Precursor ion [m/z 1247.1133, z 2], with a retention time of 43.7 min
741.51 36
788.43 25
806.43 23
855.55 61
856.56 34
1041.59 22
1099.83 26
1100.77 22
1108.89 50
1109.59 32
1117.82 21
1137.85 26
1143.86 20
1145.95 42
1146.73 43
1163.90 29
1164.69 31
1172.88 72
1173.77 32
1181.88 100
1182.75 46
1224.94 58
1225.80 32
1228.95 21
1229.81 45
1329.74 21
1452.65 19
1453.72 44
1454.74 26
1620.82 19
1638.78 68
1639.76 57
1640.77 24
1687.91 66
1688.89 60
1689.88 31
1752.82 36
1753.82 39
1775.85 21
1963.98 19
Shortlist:
1. SVLTSSGSSPSSSSSNSVNPIASLGAL [60%]
2. something else [40%]
Fragment annotation:
ion	m/z
y(8)	741.51
b(9)-H2O	788.43
b(9)	806.43
y(9)	855.55
y(9)+i	856.56
y(11)	1041.59
b(13)	1164.69
y(14)	1329.74
b(16)	1452.65
b(18)-H2O	1620.82
b(18)	1638.78
b(18)+i	1639.76
y(18)	1687.91
y(18)+i	1688.89
b(19)	1752.82
b(19)+i	1753.82

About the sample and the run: Sampled organism(s): Homo sapiens. The sample: strain: MCF-10A; material: cells, GFP-CELF1 immunoprecipitate gel band; genotype: overexpression of GFP-tagged wild-type CELF1; extract: chymotrypsin digest. Digestion was done with chymotrypsin. The peptide ions were fragmented by CID; the mass spectrometer was Orbitrap Fusion Lumos. Low-resolution MS/MS; allow 0.5 m/z on fragment masses.